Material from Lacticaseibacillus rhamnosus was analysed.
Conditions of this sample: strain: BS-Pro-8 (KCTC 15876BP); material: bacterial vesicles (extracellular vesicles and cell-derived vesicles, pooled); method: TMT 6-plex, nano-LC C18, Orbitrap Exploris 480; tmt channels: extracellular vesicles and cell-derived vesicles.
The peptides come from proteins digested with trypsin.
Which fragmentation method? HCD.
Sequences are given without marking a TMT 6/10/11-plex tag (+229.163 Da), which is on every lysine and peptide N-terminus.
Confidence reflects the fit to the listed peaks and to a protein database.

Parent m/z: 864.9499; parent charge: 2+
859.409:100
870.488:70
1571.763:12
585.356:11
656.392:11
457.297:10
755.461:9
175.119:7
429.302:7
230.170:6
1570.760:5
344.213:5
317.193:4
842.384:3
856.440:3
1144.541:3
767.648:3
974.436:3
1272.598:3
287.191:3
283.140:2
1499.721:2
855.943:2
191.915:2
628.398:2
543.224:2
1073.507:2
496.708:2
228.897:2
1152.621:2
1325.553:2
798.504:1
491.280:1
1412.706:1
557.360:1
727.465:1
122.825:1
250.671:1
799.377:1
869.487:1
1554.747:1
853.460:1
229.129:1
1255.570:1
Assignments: y1 +R = 175.119; y3 +AA = 317.193; y8 = 859.409; y9 +D = 974.436; y10 +V = 1073.507; y11 +A = 1144.541; y12 +Q = 1272.598; b1 +G = 287.191; b2 +G = 344.213; b3 +I = 457.297; b4 +Q = 585.356; b5 +A = 656.392; b6 +V = 755.461; b7 +D = 870.488; b10 +PGQ = 1152.621; b12 +ME = 1412.706; y2-17 = 229.129; y8-17 = 842.384; y12-17 = 1255.570; b7-17 = 853.460; a3 = 429.302; a4 = 557.360; a5 = 628.398; a6 = 727.465; precursor-18^2 = 855.943; precursor-17^2 = 856.440; internal-PGQ = 283.140; internal-PGQME = 543.224; whole tag = 230.170
Peptide call: GGIQAVDPGQMEAAR (confident)
Theoretical neutral mass: 1727.8828 Da
Bond coverage: 10 of 14
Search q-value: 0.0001
Measured neutral mass: 1727.885 Da